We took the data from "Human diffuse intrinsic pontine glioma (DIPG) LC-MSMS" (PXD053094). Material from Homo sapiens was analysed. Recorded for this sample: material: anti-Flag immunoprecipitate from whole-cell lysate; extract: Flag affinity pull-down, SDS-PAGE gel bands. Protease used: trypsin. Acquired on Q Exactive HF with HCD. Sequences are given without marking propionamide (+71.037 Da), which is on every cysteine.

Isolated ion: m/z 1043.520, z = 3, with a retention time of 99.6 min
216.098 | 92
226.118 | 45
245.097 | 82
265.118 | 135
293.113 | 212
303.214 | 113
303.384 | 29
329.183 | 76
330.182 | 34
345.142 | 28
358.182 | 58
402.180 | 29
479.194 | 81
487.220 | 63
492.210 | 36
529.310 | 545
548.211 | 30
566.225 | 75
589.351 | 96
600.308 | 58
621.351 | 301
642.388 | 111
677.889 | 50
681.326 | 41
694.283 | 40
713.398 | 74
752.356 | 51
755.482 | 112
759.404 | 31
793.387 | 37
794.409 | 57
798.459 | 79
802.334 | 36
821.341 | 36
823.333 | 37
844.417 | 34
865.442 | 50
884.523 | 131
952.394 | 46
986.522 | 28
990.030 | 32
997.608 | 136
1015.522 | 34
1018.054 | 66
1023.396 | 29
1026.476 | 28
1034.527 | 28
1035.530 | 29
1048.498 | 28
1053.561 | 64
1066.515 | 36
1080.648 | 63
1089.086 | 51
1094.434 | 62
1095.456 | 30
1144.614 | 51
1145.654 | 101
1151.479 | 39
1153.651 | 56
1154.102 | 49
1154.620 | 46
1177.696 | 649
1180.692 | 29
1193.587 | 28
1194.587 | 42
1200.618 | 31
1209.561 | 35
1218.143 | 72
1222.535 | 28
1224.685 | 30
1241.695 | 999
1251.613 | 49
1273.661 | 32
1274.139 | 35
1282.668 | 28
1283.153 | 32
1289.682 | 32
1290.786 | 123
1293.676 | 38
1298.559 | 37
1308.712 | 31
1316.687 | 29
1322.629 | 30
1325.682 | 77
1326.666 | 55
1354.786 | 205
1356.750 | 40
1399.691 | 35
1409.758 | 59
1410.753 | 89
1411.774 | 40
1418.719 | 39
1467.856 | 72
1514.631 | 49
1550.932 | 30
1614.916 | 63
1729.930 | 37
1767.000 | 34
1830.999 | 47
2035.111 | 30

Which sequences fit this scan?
{"YEWSQEEAAGFTDFLLPM(+15.99)LELIPEKR": "near certain"}

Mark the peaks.
1241.695 → y10
1177.696 → y10-CH4SO
529.310 → y4
621.351 → y10²⁺
293.113 → b2
1354.786 → y11
997.608 → y8
265.118 → a2
884.523 → y7
1290.786 → y11-CH4SO
303.214 → y2
755.482 → y6
642.388 → y5
589.351 → y10-CH4SO²⁺
216.098 → internal-SQ
245.097 → internal-PM(+15.99)
479.194 → b3
1325.682 → y23²⁺
566.225 → b4
1467.856 → y12
1218.143 → y21²⁺
1018.054 → y17²⁺
1053.561 → y18²⁺
1614.916 → y13
487.220 → internal-PM(+15.99)LE
1080.648 → y9-CH4SO
1094.434 → b9
600.308 → internal-PM(+15.99)LEL
358.182 → internal-LPM(+15.99)
1144.614 → y20-H2O²⁺
1089.086 → y19²⁺
677.889 → y11²⁺
1514.631 → b13
1830.999 → y15
694.283 → b5
1418.719 → y24²⁺
1151.479 → b10
1293.676 → y23-CH4SO²⁺
1729.930 → y14
823.333 → b6
1767.000 → y15-CH4SO
1273.661 → y22-NH3²⁺
2035.111 → y17
1224.685 → y10-NH3
548.211 → b4-H2O
1550.932 → y13-CH4SO
1023.396 → b8
402.180 → internal-WSQ
1316.687 → y23-H2O²⁺
345.142 → internal-SQE

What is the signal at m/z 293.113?
Ion: b2. m/z: 293.113. Corresponds to the first 2 residues (YE), charge 1+.

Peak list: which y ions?
y2, y4, y5, y6, y7, y8, y10, y11, y12, y13, y14, y15, y17, y18, y19, y21, y23 and y24.

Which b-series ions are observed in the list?
b2, b3, b4, b5, b6, b8, b9, b10 and b13.